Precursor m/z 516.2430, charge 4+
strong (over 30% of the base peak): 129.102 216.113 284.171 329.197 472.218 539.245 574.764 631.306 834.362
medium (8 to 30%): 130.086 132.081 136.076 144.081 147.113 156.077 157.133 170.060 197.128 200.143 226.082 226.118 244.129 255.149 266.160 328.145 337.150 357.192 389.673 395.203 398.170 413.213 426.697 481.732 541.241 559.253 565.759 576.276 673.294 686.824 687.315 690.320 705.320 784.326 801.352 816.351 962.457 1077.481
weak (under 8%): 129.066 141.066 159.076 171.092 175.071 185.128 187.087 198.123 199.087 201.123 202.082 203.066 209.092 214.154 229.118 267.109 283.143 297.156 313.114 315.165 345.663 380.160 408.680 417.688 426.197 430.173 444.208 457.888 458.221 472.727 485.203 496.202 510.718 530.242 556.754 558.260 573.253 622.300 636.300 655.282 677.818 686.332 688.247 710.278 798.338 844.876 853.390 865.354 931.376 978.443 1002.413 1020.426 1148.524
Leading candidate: (+57.02)-WLDSNQLADKEEYEHK
Confidence in the match: 60%
Assigned peaks: 147.113: y(1); 284.171: y(2); 413.213: y(3); 576.276: y(4); 705.320: y(5); 834.362: y(6); 417.688: y(6)^2; 962.457: y(7); 481.732: y(7)^2; 1077.481: y(8); 539.245: y(8)^2; 1148.524: y(9); 574.764: y(9)^2; 631.306: y(10)^2; 853.390: y(14)^2; 357.192: b(2); 472.218: b(3); 559.253: b(4); 673.294: b(5); 801.352: b(6); 129.102: y(1)-H2O; 130.086: y(1)-NH3; 266.160: y(2)-H2O; 395.203: y(3)-H2O; 687.315: y(5)-H2O; 816.351: y(6)-H2O; 408.680: y(6)-H2O^2; 472.727: y(7)-H2O^2; 530.242: y(8)-H2O^2; 565.759: y(9)-H2O^2; 622.300: y(10)-H2O^2; 686.332: y(11)-H2O^2; 686.824: y(11)-NH3^2; 844.876: y(14)-NH3^2; 541.241: b(4)-H2O; 655.282: b(5)-H2O; 784.326: b(6)-NH3; 216.113: a(1); 329.197: a(2); 157.133: internal LA-CO; 175.071: internal DS-CO; 185.128: internal LA; 201.123: internal LD-CO; 202.082: internal SN; 203.066: internal DS; 229.118: internal LD; 244.129: internal DK; 267.109: internal EH; 315.165: internal ADK; 430.173: internal YEH; 444.208: internal ADKE; 136.076: immonium Y

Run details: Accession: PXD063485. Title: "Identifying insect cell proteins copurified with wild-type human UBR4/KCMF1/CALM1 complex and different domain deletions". This one is from Trichoplusia ni. The sample: strain: High Five cells; material: purified recombinant human UBR4/KCMF1/CALM1 complex with copurified insect proteins; extract: HisTrap affinity and size-exclusion purification. Enzyme used for proteolysis: trypsin. Note that the data were acquired on Orbitrap Exploris 480 with HCD fragmentation.